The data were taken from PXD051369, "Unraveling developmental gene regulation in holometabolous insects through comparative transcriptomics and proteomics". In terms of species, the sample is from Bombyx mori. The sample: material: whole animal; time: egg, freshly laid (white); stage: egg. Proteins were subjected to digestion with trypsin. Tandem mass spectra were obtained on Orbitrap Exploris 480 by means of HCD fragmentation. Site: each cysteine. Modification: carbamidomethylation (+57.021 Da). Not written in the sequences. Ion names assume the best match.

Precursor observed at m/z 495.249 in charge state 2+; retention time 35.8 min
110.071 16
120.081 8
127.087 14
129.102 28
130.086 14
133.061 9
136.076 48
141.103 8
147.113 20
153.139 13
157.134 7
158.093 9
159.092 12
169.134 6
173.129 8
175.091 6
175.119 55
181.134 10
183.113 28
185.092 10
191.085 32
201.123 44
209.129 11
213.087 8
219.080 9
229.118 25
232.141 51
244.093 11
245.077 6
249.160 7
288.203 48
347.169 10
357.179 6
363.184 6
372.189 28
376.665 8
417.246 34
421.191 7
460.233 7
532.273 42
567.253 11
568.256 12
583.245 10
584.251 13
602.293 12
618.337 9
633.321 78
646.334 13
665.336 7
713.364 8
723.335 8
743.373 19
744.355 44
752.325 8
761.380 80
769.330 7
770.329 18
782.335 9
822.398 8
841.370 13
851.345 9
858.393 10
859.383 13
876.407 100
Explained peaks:
175.12 → y1
288.20 → y2
417.25 → y3
532.27 → y4
633.32 → y5
761.38 → y6
876.41 → y7
229.12 → b2
357.18 → b3
158.09 → y1-17
743.37 → y6-18
744.36 → y6-17
372.19 → y6-18^2
858.39 → y7-18
859.38 → y7-17
201.12 → a2
244.09 → internal DQ
245.08 → internal DE
Peptide call: LDQTDEIR
Confidence in the match: almost certain, 99%
Mods: none | Backbone bonds with an ion: 7 of 7